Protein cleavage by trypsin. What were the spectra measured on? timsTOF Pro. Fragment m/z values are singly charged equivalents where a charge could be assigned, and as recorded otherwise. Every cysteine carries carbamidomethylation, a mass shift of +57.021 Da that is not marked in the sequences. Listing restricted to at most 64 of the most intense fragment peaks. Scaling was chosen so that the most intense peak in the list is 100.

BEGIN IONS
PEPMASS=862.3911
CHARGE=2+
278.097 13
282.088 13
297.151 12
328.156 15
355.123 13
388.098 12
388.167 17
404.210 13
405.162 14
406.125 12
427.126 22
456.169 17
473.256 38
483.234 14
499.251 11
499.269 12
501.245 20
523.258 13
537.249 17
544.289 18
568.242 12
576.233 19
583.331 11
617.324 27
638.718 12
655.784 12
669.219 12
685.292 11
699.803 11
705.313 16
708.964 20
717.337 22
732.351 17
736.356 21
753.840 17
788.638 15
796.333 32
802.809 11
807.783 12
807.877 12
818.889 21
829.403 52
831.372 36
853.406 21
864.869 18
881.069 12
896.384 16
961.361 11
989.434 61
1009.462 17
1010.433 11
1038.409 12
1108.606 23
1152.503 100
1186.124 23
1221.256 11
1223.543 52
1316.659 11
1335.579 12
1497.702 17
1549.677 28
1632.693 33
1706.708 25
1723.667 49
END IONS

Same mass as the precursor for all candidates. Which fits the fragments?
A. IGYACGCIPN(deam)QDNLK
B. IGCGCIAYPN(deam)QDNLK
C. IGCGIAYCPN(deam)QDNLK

Choice C, IGCGIAYCPN(deam)QDNLK. Count the b and y ions that match: 3 for A, 4 for B and 8 for C.

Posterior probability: 0.95
Fragment ions:
617.324 → y5
732.351 → y6
829.403 → y7
989.434 → y8
1152.503 → y9
1223.543 → y10
388.167 → b4
501.245 → b5
568.242 → y9-NH3(2+)
483.234 → b5-H2O
717.337 → b7-H2O
473.256 → a5
456.169 → PN(deam)QD internal